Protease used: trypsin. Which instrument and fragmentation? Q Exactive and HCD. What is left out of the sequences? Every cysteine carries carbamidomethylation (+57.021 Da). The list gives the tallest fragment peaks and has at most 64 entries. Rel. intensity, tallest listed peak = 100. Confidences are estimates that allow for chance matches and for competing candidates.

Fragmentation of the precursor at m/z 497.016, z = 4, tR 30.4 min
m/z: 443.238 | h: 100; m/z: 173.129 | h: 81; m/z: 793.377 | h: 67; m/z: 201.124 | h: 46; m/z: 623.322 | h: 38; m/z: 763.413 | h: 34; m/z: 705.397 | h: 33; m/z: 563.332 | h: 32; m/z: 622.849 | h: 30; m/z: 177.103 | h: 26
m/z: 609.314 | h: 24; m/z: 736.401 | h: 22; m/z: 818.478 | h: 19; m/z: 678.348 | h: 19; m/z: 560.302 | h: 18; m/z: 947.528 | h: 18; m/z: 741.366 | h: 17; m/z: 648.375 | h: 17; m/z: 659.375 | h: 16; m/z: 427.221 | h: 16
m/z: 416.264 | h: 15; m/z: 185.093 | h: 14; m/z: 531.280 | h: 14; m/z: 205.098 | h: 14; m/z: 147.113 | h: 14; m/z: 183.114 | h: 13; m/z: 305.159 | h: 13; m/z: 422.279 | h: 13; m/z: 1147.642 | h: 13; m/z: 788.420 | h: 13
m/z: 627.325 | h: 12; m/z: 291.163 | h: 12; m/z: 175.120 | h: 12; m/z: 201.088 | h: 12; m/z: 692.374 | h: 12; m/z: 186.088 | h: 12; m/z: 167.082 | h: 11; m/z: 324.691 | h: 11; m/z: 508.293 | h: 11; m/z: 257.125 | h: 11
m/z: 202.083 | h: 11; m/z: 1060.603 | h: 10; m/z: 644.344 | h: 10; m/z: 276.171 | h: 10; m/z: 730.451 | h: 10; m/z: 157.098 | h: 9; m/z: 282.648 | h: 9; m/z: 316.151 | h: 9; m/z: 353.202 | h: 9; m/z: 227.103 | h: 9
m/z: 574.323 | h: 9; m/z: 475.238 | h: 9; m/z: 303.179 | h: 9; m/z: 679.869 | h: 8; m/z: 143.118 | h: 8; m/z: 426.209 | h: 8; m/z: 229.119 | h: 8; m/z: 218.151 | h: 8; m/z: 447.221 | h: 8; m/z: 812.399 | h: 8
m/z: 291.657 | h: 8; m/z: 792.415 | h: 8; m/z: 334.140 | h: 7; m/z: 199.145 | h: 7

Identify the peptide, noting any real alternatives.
{"ARTNPSNPSIELGPEFKK": 0.99}

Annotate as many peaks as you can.
147.113 is y1, 305.159 is b6-H2O 2+, 324.691 is y5 2+, 353.202 is y6 2+, 422.279 is y3, 426.209 is b4-NH3, 427.221 is PSIE internal, 443.238 is b4, 574.323 is y10 2+, 609.314 is b6-H2O, 622.849 is y11 2+, 627.325 is b6, 648.375 is y5, 679.869 is y12 2+, 705.397 is y6, 741.366 is b7, 818.478 is y7, 947.528 is y8, 1060.603 is y9, 1147.642 is y10

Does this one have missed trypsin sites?
The enzyme failed to cut after R2 and K17, giving a count of 2.

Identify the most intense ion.
m/z 443.238 is b4: the first 4 residues (ARTN), charge 1+.

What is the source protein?
UTP--glucose-1-phosphate uridylyltransferase 2 (UGP2, Q9M9P3, Arabidopsis thaliana), residues 385 to 402; the same sequence is also encoded elsewhere (other genes: 6).

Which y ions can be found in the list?
y1, y3, y5, y6, y7, y8, y9, y10, y11 and y12.